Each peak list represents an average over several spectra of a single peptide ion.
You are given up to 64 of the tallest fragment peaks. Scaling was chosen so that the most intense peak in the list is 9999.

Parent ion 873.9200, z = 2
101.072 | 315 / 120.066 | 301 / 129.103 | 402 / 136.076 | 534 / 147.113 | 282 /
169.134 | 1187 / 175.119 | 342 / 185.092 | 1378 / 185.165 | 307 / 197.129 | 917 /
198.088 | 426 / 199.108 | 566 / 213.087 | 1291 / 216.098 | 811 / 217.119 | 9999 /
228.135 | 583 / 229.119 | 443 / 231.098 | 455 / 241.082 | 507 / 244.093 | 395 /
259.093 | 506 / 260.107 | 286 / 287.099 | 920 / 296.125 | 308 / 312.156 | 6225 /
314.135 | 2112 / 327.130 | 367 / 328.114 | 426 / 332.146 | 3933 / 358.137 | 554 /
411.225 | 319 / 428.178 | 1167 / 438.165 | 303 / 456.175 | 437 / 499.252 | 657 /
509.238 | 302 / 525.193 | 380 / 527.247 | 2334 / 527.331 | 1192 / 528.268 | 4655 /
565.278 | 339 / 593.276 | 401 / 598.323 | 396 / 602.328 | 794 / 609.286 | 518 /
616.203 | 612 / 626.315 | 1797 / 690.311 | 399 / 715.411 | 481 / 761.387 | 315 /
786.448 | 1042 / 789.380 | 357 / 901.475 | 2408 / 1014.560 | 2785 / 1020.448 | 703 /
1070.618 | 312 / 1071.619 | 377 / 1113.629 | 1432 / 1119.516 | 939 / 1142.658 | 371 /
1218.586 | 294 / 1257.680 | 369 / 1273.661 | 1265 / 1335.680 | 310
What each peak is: y5 = 602.328 | y6 = 715.411 | y7 = 786.448 | y8 = 901.475 | y9 = 1014.560 | y10 = 1113.629 | y11 = 1273.661 | b2 = 259.093 | y2-H2O = 228.135 | y2-NH3 = 229.119 | b2-H2O = 241.082 | b3-H2O = 328.114 | b4-H2O = 456.175 | b5-H2O = 616.203 | a2 = 231.098 | immonium Q = 101.072
Hits:
#1 EESQC(cam)VIDALRAEQV - high, 99%
Molecular formula: C71H119N21O28S
Calculated mass: 1745.8254 Da

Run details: The analysed material came from Escherichia coli. Spectra were acquired by HCD fragmentation.